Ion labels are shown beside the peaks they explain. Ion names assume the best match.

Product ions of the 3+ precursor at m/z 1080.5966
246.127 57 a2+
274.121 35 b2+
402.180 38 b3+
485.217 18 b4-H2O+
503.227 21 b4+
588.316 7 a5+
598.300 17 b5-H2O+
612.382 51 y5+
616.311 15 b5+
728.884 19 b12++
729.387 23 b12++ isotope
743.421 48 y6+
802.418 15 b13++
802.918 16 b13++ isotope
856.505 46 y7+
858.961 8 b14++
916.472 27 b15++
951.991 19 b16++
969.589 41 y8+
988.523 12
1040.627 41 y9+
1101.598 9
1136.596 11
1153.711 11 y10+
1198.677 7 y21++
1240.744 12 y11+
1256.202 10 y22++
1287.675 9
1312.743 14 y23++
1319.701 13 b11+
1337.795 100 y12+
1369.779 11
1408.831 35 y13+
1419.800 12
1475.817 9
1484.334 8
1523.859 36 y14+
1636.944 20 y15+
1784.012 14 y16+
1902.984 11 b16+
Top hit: C[+57.0215]LQTLLDTKFVHFIDAPSLALIMPIVQR, probability 0.99
Mods: carbamidomethylation on C1
Elemental formula: C149H243N37O39S2
Calculated monoisotopic mass: 3238.7610 Da
Backbone bonds with an ion: 19 of 27
Protein: Stalled ribosome sensor GCN1 (GCN1, Q92616)
Location: 1595-1622
Taxon: Homo sapiens
Order taken from the database: C1-L2, T8-V11, P24-R28

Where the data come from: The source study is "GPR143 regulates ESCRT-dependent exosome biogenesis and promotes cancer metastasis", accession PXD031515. Sample: Homo sapiens. The peptides were measured on Q Exactive.